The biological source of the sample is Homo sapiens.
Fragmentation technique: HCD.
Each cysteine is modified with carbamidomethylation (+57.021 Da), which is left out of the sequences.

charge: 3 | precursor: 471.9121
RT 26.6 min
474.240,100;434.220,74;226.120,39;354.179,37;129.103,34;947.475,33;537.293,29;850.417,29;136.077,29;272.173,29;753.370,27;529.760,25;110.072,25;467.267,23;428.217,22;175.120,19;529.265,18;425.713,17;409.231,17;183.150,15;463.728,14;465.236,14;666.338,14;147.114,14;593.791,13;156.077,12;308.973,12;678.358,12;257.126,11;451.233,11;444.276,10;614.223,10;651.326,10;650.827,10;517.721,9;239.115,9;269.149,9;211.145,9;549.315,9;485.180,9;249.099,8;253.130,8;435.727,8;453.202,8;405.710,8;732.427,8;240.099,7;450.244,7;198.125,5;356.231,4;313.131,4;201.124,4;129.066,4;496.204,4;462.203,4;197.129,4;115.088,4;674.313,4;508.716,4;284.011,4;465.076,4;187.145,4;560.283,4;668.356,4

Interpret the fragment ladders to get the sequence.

The precursor has m/z 471.9121 and charge 3+, which gives a neutral mass of 1412.714 Da.

y series, C-terminal end first, starting from the mass of water plus a proton (19.018):
y1 156.077: +137.059 = H
y2 253.130: +97.053 = P
y3 409.231: +156.101 = R
y4 537.293: +128.062 = Q
y5 666.338: +129.045 = E
y6 753.370: +87.032 = S
y7 850.417: +97.047 = P
y8 947.475: +97.058 = P
From the last y ion up to MH+: 466.25 = an unresolved gap

b-ion ladder, read starting at the N-terminus, from a single proton (1.007):
b2 211.145: +210.138 = maybe L/I + P; order not shown
b4 467.267: +256.122 = perhaps Q + Q

Result: [gap 210.138][gap 256.122]PPSEQRPH, incomplete where a mass is shown.

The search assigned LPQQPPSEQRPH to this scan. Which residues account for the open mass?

- LP: calculated 210.137, observed 210.138
- QQ: calculated 256.117, observed 256.122
Its calculated mass is 1412.716 Da, and the precursor gives 1412.714.

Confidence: 99%
Ion assignments: 474.240 [y_8 2+], 434.220 [y_11 3+], 226.120 [int. PQ], 354.179 [int. PQQ], 947.475 [y_8], 537.293 [y_4], 850.417 [y_7], 753.370 [y_6], 529.760 [y_9-NH3 2+], 110.072 [imm H], 467.267 [b_4], 529.265 [y_9-H2O 2+], 425.713 [y_7 2+], 409.231 [y_3], 183.150 [a_2], 465.236 [y_8-H2O 2+], 666.338 [y_5], 593.791 [y_10-NH3 2+], 156.077 [y_1], 257.126 [int. QQ], 451.233 [int. PQQP], 651.326 [y_11 2+ iso1], 650.827 [y_11 2+], 269.149 [y_4 2+], 211.145 [b_2], 253.130 [y_2], 450.244 [b_4-NH3], 198.125 [int. PQ-CO]